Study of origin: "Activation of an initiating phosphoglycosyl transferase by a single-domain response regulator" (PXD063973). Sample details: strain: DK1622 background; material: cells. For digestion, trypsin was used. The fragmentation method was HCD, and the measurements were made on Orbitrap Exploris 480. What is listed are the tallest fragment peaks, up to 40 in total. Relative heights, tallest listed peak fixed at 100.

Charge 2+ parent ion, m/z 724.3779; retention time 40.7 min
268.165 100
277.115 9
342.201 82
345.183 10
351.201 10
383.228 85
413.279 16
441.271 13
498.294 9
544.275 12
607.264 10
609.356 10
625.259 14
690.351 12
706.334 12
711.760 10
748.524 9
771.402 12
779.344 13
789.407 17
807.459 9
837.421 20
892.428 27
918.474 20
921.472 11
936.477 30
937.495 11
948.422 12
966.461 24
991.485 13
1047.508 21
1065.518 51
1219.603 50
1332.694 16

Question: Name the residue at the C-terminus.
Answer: It is proline (P).

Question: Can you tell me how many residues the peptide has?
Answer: Number of residues: 14.

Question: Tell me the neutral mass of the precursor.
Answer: 1446.741 Da, found by subtracting 1.00728 from the m/z and multiplying the difference by 2.

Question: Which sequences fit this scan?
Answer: VELVGGSFFEPGLP
Confidence in the match: 99%

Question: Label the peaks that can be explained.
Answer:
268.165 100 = y3-18
277.115 9 = n/a
342.201 82 = b3
345.183 10 = n/a
351.201 10 = n/a
383.228 85 = y4
413.279 16 = n/a
441.271 13 = b4
498.294 9 = b5
544.275 12 = n/a
607.264 10 = n/a
609.356 10 = n/a
625.259 14 = n/a
690.351 12 = n/a
706.334 12 = n/a
711.760 10 = n/a
748.524 9 = n/a
771.402 12 = b8-18
779.344 13 = n/a
789.407 17 = b8
807.459 9 = n/a
837.421 20 = n/a
892.428 27 = n/a
918.474 20 = b9-18
921.472 11 = n/a
936.477 30 = b9
937.495 11 = n/a
948.422 12 = n/a
966.461 24 = n/a
991.485 13 = n/a
1047.508 21 = b10-18
1065.518 51 = b10
1219.603 50 = b12
1332.694 16 = b13